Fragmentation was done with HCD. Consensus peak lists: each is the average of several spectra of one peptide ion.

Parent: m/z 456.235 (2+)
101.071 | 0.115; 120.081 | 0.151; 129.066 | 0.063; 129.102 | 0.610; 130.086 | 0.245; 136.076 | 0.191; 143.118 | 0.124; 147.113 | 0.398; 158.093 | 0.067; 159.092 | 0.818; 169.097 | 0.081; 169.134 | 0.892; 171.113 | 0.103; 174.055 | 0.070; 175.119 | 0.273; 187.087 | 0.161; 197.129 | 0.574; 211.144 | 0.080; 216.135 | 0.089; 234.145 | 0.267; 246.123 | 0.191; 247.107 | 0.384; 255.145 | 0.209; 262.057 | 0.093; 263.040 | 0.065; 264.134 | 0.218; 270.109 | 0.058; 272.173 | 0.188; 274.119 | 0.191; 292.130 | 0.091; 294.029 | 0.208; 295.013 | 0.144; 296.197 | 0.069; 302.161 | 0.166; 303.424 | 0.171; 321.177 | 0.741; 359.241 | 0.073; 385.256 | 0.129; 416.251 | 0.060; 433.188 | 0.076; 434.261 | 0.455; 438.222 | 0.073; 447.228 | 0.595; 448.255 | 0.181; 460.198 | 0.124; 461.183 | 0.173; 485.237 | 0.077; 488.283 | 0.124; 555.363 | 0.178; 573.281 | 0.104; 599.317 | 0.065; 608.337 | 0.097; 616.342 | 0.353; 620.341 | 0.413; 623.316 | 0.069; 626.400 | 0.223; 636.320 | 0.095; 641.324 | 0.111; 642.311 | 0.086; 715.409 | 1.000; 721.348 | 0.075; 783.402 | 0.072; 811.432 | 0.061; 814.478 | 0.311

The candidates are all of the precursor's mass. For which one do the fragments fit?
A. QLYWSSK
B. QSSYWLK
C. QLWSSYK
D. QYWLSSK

Selected: D, QYWLSSK.

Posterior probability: 0.99
Peak assignments: [(147.113, "y1 +K"), (234.145, "y2 +S"), (321.177, "y3 +S"), (434.261, "y4 +L"), (620.341, "y5 +W"), (783.402, "y6 +Y"), (292.130, "b2 +QY"), (129.102, "y1-H2O"), (130.086, "y1-NH3"), (216.135, "y2-H2O"), (416.251, "y4-H2O"), (302.161, "y5-NH3(2+)"), (274.119, "b2-H2O"), (460.198, "b3-H2O"), (461.183, "b3-NH3"), (573.281, "b4-H2O"), (101.071, "a1"), (264.134, "a2"), (447.228, "precursor-H2O(2+)"), (136.076, "imm. Y"), (159.092, "imm. W")]